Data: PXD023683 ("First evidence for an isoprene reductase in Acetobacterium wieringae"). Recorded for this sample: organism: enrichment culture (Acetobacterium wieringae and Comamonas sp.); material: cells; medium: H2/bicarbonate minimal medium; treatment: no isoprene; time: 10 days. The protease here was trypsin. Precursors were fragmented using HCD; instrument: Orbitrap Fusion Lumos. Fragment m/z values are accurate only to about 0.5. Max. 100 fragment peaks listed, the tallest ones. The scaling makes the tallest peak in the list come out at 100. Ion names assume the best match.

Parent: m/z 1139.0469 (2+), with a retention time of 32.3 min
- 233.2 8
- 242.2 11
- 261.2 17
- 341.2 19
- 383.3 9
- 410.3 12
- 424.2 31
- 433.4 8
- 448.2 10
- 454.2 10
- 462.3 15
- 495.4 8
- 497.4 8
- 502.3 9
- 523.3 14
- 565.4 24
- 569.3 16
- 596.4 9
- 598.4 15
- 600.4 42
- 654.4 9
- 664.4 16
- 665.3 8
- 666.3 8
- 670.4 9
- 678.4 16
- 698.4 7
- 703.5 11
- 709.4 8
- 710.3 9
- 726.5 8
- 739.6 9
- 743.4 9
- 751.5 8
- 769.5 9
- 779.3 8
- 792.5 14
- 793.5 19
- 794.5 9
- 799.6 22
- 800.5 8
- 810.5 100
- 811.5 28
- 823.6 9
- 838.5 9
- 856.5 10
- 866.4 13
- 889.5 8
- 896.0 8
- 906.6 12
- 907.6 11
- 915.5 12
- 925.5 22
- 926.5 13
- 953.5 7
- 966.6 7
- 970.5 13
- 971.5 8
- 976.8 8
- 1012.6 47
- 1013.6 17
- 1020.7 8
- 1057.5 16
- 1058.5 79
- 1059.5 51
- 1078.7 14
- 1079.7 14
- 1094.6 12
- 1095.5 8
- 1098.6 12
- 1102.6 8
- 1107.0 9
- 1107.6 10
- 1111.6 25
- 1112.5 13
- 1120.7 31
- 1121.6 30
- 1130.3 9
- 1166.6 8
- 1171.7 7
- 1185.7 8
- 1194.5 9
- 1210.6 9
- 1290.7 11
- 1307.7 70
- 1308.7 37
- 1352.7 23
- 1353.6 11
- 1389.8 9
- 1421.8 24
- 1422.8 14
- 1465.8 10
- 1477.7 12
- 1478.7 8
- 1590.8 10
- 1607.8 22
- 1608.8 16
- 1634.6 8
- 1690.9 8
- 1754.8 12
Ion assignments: 810.5 is y7 | 1307.7 is y12 | 1012.6 is y9 | 1308.7 is y12 13C | 424.2 is b3 | 811.5 is y7 13C | 1111.6 is y10 | 1421.8 is y13 | 1352.7 is b12 | 925.5 is y8 | 1607.8 is y15 | 261.2 is b2 | 1013.6 is y9 13C | 1608.8 is y15 13C | 598.4 is y5 | 1422.8 is y13 13C | 523.3 is b4 | 1112.5 is y10 13C | 926.5 is y8 13C | 970.5 is b8 | 1094.6 is y10-NH3 | 1754.8 is y16 | 1290.7 is y12-NH3 | 1353.6 is b12 13C | 1590.8 is y15-NH3 | 856.5 is b7 | 383.3 is y3 | 670.4 is b5 | 1210.6 is y11 | 654.4 is y12 2+ | 838.5 is b7-H2O | 1130.3 is parent-H2O 2+ | 1166.6 is b10 | 1095.5 is y10-NH3 13C | 495.4 is a4 | 233.2 is a2 | 971.5 is b8 13C | 497.4 is y4 | 709.4 is b6-H2O | 953.5 is b8-NH3
Best match: FLYVM(ox)GENPVVSDPDTNHVK
Conf.: 99%
Formula: C101H153N25O33S; Mass error: +0.4 ppm; Explained intensity: 47%; Observed mass: 2276.079 Da